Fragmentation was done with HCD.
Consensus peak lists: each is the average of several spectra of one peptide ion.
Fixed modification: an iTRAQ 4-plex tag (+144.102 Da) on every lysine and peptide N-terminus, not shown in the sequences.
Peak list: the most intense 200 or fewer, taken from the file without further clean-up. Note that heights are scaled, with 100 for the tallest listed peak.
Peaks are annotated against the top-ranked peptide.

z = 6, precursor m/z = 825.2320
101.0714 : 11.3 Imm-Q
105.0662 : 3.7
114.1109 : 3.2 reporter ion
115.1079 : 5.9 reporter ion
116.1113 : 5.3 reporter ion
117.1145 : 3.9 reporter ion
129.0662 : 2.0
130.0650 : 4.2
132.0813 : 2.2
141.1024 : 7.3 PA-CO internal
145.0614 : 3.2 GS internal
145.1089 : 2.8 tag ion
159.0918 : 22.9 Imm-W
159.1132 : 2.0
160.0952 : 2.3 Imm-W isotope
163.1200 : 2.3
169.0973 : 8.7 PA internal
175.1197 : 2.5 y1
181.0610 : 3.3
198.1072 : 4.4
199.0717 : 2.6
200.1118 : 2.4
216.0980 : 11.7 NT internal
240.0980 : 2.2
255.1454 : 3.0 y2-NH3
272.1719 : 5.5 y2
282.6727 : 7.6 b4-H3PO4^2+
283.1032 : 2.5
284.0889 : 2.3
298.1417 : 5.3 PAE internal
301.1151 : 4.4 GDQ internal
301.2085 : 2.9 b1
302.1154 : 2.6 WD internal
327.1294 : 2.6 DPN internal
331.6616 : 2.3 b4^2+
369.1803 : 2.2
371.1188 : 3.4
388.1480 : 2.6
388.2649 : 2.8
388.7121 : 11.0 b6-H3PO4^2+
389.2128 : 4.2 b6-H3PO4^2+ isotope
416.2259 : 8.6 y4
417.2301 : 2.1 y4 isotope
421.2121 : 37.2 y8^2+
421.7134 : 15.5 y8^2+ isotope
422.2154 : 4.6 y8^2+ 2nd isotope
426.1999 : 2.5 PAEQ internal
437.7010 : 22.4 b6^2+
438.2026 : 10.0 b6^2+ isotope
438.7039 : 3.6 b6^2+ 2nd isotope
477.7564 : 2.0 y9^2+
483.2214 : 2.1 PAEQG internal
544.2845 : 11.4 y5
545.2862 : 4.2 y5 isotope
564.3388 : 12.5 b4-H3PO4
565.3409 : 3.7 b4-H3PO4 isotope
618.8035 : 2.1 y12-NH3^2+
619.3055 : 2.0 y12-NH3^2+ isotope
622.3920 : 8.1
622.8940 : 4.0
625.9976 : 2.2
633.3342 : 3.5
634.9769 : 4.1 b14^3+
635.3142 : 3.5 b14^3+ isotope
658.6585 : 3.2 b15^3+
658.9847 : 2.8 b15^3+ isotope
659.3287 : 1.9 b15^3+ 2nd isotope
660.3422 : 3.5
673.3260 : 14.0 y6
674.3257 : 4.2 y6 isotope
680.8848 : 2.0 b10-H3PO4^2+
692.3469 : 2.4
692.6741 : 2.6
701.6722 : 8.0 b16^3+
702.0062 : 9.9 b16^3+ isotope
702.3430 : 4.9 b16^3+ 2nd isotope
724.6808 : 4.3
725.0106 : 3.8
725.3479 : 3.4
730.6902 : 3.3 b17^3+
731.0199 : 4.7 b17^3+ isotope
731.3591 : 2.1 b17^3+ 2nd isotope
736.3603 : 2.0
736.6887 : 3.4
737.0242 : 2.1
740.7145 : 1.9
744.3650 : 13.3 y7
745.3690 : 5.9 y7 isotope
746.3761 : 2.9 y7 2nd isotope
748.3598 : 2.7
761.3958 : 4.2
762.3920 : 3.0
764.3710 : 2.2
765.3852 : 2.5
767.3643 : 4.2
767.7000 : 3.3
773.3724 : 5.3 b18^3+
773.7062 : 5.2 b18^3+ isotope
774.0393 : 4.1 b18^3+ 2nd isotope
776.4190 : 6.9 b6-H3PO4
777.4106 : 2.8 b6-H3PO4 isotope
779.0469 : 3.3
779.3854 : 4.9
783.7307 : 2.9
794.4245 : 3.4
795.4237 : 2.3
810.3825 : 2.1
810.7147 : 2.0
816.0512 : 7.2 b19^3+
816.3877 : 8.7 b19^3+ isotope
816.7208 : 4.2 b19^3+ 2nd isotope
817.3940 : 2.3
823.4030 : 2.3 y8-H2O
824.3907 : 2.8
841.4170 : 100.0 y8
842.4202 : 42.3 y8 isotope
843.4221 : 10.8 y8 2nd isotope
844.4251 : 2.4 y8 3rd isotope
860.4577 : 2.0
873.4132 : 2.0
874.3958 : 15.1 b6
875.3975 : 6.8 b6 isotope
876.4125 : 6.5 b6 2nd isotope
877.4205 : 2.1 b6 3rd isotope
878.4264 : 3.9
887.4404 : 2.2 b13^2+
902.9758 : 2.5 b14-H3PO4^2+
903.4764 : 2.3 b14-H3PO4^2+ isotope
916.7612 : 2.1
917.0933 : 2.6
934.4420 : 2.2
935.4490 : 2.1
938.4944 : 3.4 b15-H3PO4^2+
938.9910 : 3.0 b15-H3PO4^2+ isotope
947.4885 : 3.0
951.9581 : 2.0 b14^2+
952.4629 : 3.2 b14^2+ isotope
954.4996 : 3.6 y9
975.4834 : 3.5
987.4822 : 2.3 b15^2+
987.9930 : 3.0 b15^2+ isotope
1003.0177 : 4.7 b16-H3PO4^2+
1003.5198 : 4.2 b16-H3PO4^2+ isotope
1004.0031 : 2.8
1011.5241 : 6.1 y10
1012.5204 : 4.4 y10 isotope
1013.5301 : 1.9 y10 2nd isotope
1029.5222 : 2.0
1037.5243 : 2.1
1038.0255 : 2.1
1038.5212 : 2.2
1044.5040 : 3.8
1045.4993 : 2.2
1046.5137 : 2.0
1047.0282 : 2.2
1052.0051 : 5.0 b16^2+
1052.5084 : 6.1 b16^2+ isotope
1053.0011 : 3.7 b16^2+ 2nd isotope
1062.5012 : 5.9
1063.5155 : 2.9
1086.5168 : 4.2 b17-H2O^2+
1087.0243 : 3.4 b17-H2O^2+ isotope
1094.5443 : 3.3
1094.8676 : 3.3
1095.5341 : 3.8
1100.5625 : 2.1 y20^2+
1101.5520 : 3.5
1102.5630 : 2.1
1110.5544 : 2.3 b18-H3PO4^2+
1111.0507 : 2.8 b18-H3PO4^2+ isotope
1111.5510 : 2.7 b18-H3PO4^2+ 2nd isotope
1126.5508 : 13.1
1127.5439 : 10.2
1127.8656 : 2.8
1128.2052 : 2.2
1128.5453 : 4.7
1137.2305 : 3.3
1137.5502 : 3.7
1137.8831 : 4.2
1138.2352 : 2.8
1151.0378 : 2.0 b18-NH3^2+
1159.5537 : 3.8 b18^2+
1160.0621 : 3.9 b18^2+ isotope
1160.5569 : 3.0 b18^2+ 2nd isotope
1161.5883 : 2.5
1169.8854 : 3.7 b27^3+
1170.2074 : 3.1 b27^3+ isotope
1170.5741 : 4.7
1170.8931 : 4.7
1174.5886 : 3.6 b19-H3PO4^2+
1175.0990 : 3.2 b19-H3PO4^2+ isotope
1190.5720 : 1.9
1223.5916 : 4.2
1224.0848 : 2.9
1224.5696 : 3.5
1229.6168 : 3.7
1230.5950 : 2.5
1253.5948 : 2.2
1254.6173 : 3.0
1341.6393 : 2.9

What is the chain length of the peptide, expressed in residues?
Number of residues: 41.

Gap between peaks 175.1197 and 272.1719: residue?
The two peaks differ by 97.0522; this matches proline (P), residue mass 97.0528.

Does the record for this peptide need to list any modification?
Yes. Mods: phosphorylation on S4.

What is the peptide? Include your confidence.
RPPS(+79.97)PDPNTKVSEEAESQQWDTSKGDQVSQNGLPAEQGSPR (secure, 99%)

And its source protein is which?
Spectrin beta chain, non-erythrocytic 1 (Sptbn1, Q62261), residues 2099 to 2139.

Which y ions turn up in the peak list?
y1, y2, y4, y5, y6, y7, y8, y9, y10 and y20.

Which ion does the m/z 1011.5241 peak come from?
m/z 1011.5241 is due to y10, that is, the last 10 residues (GLPAEQGSPR), charge 1+.

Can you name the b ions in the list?
b1, b4, b6, b13, b14, b15, b16, b17, b18, b19 and b27.